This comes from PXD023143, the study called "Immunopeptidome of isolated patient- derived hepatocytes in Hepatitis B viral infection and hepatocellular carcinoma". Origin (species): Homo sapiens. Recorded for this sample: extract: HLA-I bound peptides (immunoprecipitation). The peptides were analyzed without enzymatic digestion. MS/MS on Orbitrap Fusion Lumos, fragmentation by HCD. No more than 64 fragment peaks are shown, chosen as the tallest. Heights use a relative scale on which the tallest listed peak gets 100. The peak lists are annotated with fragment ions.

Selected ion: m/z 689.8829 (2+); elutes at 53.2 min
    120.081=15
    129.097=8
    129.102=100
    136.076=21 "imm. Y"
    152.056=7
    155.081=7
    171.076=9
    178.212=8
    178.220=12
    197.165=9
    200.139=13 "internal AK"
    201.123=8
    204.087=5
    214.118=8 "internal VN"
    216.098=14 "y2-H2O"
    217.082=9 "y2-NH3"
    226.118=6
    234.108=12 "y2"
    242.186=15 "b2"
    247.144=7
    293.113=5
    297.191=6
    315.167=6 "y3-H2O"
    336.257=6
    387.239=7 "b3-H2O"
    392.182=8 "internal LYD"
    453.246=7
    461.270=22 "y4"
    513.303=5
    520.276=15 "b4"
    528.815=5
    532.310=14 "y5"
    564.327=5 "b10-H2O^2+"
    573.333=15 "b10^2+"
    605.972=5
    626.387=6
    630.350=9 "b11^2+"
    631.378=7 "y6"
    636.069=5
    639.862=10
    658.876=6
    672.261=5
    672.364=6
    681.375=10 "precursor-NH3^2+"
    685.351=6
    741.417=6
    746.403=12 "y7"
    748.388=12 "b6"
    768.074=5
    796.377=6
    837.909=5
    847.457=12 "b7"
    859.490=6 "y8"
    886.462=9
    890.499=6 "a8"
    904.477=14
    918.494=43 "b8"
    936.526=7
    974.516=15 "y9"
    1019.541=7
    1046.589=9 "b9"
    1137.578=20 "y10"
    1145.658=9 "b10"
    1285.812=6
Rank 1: KLYDIDVAKVNT - 99%
Chemical formula: C62H103N15O20
Monoisotopic mass: 1377.7504 Da
Mass error: +0.6 ppm
Share of listed intensity explained: 50%
Bonds covered: 10 of 11
Taxon: Homo sapiens
Measured neutral mass: 1377.751 Da